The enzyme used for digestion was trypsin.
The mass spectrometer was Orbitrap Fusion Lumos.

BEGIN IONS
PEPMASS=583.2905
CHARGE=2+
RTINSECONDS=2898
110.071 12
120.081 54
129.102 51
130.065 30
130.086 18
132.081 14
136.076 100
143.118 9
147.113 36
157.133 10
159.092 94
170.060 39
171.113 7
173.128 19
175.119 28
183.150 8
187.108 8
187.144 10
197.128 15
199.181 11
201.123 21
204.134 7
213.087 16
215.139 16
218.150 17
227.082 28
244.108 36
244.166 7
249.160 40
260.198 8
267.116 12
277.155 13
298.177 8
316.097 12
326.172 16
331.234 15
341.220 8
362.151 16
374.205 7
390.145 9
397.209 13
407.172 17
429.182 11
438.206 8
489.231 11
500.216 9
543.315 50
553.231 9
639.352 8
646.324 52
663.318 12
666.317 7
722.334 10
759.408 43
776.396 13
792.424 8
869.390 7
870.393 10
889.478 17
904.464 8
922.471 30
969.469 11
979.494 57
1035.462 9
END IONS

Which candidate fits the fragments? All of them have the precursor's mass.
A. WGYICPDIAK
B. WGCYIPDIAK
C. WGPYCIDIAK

Best fit: A

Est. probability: 99%
Fragment ions:
immonium Y	136.076
immonium W	159.092
y9	979.494
y6	646.324
y1-H2O	129.102
y5	543.315
y7	759.408
int YI-CO	249.160
y1	147.113
b2	244.108
y8	922.471
y2-NH3	201.123
y1-NH3	130.086
b3	407.172
y2	218.150
int PD	213.087
int PDI	326.172
y3	331.234
int YI	277.155
int PDIA	397.209
int CPD	316.097
int ICPD	429.182
y8-H2O	904.464